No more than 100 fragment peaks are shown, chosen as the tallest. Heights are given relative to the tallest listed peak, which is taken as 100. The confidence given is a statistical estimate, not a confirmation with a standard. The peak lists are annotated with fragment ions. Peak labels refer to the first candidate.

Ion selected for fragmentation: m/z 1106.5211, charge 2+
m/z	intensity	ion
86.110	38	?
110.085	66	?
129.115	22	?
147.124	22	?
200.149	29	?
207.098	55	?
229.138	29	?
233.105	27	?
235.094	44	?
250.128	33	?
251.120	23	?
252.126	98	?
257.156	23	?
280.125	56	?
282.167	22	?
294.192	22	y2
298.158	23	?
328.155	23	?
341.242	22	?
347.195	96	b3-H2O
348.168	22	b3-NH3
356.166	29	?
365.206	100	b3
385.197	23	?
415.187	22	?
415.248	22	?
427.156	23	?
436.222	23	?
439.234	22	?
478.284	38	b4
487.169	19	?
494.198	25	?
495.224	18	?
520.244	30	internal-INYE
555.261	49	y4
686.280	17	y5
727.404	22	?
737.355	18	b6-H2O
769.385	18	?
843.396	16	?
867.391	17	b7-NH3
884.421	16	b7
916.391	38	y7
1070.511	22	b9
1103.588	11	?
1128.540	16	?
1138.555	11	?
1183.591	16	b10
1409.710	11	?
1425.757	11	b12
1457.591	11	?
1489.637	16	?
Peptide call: HNLINYESVLLETMTC[Carbamidomethyl]FK
Confidence: 99%
Modifications: carbamidomethylation on C16
Calculated monoisotopic mass: 2211.0704 Da
Explained intensity: 34%
Bond coverage: 10 of 17
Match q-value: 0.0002
Protein: Delta-aminolevulinic acid dehydratase (hemB, P56074)
Location: 284-301
Observed mass: 2211.028 Da

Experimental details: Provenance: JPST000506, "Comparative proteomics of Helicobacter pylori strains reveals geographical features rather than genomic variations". Digested with trypsin.